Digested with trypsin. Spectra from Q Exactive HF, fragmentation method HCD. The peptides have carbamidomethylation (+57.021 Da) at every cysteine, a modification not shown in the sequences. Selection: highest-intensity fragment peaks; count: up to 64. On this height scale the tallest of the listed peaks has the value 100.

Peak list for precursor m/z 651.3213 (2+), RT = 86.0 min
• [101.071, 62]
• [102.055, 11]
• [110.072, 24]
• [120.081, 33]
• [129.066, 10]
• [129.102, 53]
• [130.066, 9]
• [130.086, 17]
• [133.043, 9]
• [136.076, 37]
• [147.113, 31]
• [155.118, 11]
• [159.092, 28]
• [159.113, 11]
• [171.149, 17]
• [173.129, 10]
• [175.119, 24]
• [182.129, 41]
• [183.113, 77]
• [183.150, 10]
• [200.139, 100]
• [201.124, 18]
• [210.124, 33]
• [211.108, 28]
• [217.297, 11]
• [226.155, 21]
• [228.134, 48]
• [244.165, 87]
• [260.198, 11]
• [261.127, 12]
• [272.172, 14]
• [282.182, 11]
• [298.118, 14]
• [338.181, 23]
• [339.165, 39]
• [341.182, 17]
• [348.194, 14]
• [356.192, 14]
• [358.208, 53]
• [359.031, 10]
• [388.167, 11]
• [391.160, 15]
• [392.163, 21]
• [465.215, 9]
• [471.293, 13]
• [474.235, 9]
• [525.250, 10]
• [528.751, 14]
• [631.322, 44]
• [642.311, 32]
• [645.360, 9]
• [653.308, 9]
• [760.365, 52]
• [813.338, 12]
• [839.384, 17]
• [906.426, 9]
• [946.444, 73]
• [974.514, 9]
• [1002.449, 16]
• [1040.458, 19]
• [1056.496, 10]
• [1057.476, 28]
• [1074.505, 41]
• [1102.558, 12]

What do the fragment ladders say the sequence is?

Converting the precursor at m/z 651.3213 (2+) to neutral mass gives 1300.628 Da.

In the y series, reading runs from the C-terminus and begins at water plus a proton (19.018):
y1 147.113: +128.095 = K
y2 244.165: +97.052 = P
y3 358.208: +114.043 = N
y4 471.293: +113.085 = L/I
y5 631.322: +160.029 = C(+57.02)
y6 760.365: +129.043 = E
y7 946.444: +186.079 = W
y8 1074.505: +128.061 = Q
Delta (MH+ - last y): 227.13 = tentatively A + R, or L/I + N, or Q + V, order unknown

b ladder, read from the N-terminal end, beginning with a proton (1.007):
b2 228.134: +227.127 = tentatively A + R, or L/I + N, or Q + V, order unknown
b3 356.192: +128.058 = Q

These singly charged ions give only part of the sequence: [gap 227.127]QWECLNPK. Leu and Ile weigh the same, so both are written L.

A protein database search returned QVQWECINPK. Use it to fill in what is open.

227.127 Da is QV, whose residues add up to 227.127.
Its calculated mass is 1300.623 Da, and the precursor gives 1300.628.

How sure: 99%
Ions assigned: 101.071 = a1; 102.055 = Imm-E; 129.102 = y1-H2O; 130.086 = y1-NH3; 133.043 = Imm-C(cam); 147.113 = y1; 159.092 = Imm-W; 200.139 = a2; 210.124 = b2-H2O; 211.108 = b2-NH3; 226.155 = y2-H2O; 228.134 = b2; 244.165 = y2; 338.181 = b3-H2O; 339.165 = b3-NH3; 341.182 = y3-NH3; 356.192 = b3; 358.208 = y3; 388.167 = internal CIN; 465.215 = y7-NH3(2+); 471.293 = y4; 525.250 = b4-NH3; 528.751 = y8-H2O(2+); 631.322 = y5; 642.311 = precursor-H2O(2+); 653.308 = b5-H2O; 760.365 = y6; 813.338 = b6-H2O; 946.444 = y7; 1040.458 = b8-H2O; 1056.496 = y8-H2O; 1057.476 = y8-NH3; 1074.505 = y8